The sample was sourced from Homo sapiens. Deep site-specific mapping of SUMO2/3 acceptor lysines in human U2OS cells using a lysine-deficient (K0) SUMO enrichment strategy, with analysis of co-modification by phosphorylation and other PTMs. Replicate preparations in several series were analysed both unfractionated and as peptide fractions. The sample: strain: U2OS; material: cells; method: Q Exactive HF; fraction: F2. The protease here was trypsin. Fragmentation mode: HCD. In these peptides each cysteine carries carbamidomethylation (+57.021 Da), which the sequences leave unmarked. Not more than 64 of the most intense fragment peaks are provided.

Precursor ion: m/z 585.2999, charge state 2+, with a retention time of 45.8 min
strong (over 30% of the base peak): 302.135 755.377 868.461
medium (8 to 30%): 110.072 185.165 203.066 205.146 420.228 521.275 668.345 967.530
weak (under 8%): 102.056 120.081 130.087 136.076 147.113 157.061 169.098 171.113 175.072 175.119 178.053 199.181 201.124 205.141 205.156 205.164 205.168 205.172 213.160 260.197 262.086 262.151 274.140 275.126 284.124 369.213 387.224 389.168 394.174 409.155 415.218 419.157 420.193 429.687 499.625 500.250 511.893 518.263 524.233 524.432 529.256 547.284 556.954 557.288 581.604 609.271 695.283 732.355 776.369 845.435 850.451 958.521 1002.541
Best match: SDVISFTCLK (prob. 99%)
Mods: only the fixed ones
Formula: C51H84N12O17S
Calculated monoisotopic mass: 1168.5798 Da
Matched intensity: 76%
Source protein: Activity-dependent neuroprotector homeobox protein 2 (ADNP2, Q6IQ32)
Protein positions: 150-159
Species: Homo sapiens
Neutral mass: 1168.585 Da
Stretches of unproven order: S1-D2
Peak labels: 120.081 = immonium F | 130.087 = y1-NH3 | 147.113 = y1 | 175.072 = a2 | 185.165 = int VI-CO | 201.124 = int IS | 203.066 = b2 | 213.160 = int VI | 260.197 = y2 | 262.086 = int TC | 274.140 = a3 | 284.124 = b3-H2O | 302.135 = b3 | 387.224 = a4 | 409.155 = int FTC | 415.218 = b4 | 420.228 = y3 | 521.275 = y4 | 668.345 = y5 | 732.355 = b7-H2O | 755.377 = y6 | 850.451 = y7-H2O | 868.461 = y7 | 967.530 = y8